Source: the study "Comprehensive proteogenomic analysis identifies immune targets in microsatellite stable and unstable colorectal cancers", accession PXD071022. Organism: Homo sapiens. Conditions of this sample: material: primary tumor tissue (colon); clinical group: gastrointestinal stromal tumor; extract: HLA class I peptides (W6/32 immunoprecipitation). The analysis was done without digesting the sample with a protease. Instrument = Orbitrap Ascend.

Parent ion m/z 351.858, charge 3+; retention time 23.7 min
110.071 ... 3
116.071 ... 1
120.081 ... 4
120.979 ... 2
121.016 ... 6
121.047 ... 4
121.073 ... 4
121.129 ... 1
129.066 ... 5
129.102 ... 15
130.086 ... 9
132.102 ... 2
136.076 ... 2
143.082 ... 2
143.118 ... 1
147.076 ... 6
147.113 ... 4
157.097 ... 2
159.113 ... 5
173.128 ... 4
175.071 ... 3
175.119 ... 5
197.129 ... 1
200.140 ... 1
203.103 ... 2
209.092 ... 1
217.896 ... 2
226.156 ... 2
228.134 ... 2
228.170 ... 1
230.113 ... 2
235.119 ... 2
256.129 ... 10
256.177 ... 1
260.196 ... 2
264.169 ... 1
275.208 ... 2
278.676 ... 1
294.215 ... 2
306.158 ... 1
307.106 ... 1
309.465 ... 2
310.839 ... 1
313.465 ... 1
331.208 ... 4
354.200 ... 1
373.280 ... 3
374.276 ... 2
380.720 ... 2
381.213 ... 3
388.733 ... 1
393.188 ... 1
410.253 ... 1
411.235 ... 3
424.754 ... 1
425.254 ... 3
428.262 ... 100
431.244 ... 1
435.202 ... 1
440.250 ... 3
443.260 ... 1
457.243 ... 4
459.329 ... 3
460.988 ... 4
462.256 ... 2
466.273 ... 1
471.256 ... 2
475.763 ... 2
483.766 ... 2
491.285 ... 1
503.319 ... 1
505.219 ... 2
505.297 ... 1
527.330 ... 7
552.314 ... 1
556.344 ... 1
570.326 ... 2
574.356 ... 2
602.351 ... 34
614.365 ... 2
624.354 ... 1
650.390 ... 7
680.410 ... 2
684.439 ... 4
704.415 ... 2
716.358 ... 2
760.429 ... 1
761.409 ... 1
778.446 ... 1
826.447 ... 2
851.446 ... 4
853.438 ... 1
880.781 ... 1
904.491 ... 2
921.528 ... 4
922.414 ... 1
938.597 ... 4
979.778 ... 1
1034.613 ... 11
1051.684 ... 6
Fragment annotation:
mz,ion
147.113,y1
275.208,y2
374.276,y3
503.319,y4
650.390,y5
778.446,y6
440.250,y7^2+
483.766,y8^2+
175.071,b2
129.102,y1-H2O
130.086,y1-NH3
760.429,y6-H2O
380.720,y6-H2O^2+
381.213,y6-NH3^2+
431.244,y7-H2O^2+
147.076,a2
120.081,imm. F
Potential peptides:
- SSTQFEVKK | 90%
Mods: none | Elemental formula: C46H76N12O16 | Calculated mass: 1052.5502 Da | Explained intensity: 17% | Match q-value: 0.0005 | Observed mass: 1052.552 Da | Order not shown by the fragments: none